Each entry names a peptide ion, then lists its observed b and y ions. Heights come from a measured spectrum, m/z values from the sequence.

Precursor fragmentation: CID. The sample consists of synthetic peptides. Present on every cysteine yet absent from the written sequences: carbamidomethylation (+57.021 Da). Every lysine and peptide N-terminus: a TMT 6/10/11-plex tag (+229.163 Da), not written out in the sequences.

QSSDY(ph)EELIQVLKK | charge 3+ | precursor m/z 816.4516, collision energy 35
1714.814: 5.00 <b12>
1601.730: 4.00 <b11>
1557.998: 2.00 <y9>
1502.661: 9.00 <b10>
1428.955: 1.00 <y8>
1374.603: 24.00 <b9>
1299.913: 3.00 <y7>
1261.519: 41.99 <b8>
1186.829: 15.00 <y6>
1148.435: 73.00 <b7>
1073.745: 56.01 <y5>
1045.563: 45.00 <y13^2>
1036.540: 99.02 <b13^2>
1019.392: 34.01 <b6>
1002.047: 41.99 <y12^2>
958.531: 21.00 <y11^2>
945.686: 52.00 <y4>
901.017: 100.00 <y10^2>
890.349: 14.00 <b5>
846.618: 75.98 <y3>
779.503: 36.01 <y9^2>
733.534: 60.01 <y2>
714.981: 31.01 <y8^2>
650.460: 54.00 <y7^2>
647.320: 66.99 <b4>
593.918: 52.00 <y6^2>
537.376: 56.01 <y5^2>
532.293: 11.00 <b3>
473.347: 48.00 <y4^2>
445.261: 22.00 <b2>
423.812: 20.00 <y3^2>
376.276: 87.99 <y1>
367.270: 12.00 <y2^2>
358.229: 38.99 <b1>

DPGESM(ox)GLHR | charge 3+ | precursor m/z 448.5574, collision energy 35
919.403: 2.50 <b7>
716.351: 10.00 <y6>
715.346: 10.00 <b5>
629.319: 22.50 <y5>
628.314: 45.00 <b4>
585.277: 30.00 <b9^2>
500.237: 82.52 <y9^2>
499.271: 25.00 <b3>
482.283: 50.00 <y4>
442.250: 100.00 <b2>
425.262: 15.00 <y3>
423.200: 15.00 <y7^2>
358.679: 42.50 <y6^2>
345.197: 67.48 <b1>
315.163: 15.00 <y5^2>
312.178: 20.00 <y2>
241.645: 5.00 <y4^2>
175.119: 22.50 <y1>
156.593: 5.00 <y2^2>

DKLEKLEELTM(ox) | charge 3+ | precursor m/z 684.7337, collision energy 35
1108.612: 2.50 <y7>
944.582: 72.53 <b4>
893.550: 90.05 <b9^2>
854.502: 17.51 <y10^2>
837.008: 100.00 <b8^2>
815.539: 12.50 <b3>
772.487: 37.52 <b7^2>
751.354: 5.00 <y6>
707.965: 15.00 <b6^2>
702.455: 2.50 <b2>
675.873: 5.00 <y9^2>
651.423: 30.01 <b5^2>
638.270: 5.00 <y5>
554.810: 2.50 <y7^2>
472.794: 32.51 <b4^2>
408.273: 7.50 <b3^2>
380.185: 2.50 <y3>
351.731: 5.00 <b2^2>
345.197: 17.51 <b1>
267.101: 10.00 <y2>

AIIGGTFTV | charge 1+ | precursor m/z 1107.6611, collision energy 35
990.582: 100.00 <b8>
889.534: 93.02 <b7>
807.461: 6.00 <y8>
742.466: 75.98 <b6>
694.377: 5.00 <y7>
641.418: 33.01 <b5>
584.397: 33.01 <b4>
527.375: 64.99 <b3>
414.291: 45.00 <b2>

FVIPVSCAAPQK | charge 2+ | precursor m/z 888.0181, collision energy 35
1399.760: 5.00 <b11>
1398.798: 6.00 <y11>
1299.729: 12.00 <y10>
1186.645: 100.00 <y9>
1174.649: 23.00 <b9>
1103.612: 8.00 <b8>
1089.592: 3.00 <y8>
1032.575: 3.00 <b7>
990.524: 12.00 <y7>
903.492: 5.00 <y6>
872.544: 3.00 <b6>
785.512: 8.00 <b5>
743.461: 5.00 <y5>
686.444: 1.00 <b4>
672.424: 10.00 <y4>
601.387: 49.00 <y3>
593.826: 2.00 <y9^2>
589.391: 66.02 <b3>
545.300: 2.00 <y8^2>
504.334: 1.00 <y2>
476.307: 50.98 <b2>
377.239: 23.00 <b1>
376.276: 9.00 <y1>

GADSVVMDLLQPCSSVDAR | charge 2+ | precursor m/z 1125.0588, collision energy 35
1891.889: 2.00 <y17>
1776.862: 23.00 <y16>
1689.830: 2.00 <y15>
1615.802: 1.00 <b13>
1590.761: 12.00 <y14>
1491.693: 17.00 <y13>
1360.653: 29.00 <y12>
1358.719: 60.99 <b11>
1245.626: 56.01 <y11>
1230.660: 32.01 <b10>
1132.542: 7.00 <y10>
1019.457: 17.00 <y9>
1004.492: 100.00 <b8>
891.399: 83.98 <y8>
889.465: 15.00 <b7>
794.346: 2.00 <y7>
758.425: 27.00 <b6>
659.356: 24.00 <b5>
634.315: 3.00 <y6>
560.288: 15.00 <b4>
547.283: 2.00 <y5>
473.256: 50.98 <b3>
358.229: 4.00 <b2>

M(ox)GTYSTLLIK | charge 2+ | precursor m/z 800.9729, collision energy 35
1225.670: 83.98 <b9>
1224.740: 26.00 <y9>
1167.719: 8.00 <y8>
1112.586: 36.01 <b8>
1066.671: 20.00 <y7>
999.502: 24.00 <b7>
903.608: 22.00 <y6>
886.418: 17.00 <b6>
816.576: 11.00 <y5>
785.370: 16.00 <b5>
715.528: 25.00 <y4>
698.338: 15.00 <b4>
602.444: 47.00 <y3>
584.363: 3.00 <y8^2>
535.275: 10.00 <b3>
489.360: 56.01 <y2>
434.227: 2.00 <b2>
408.791: 1.00 <y5^2>
377.206: 34.01 <b1>
376.276: 100.00 <y1>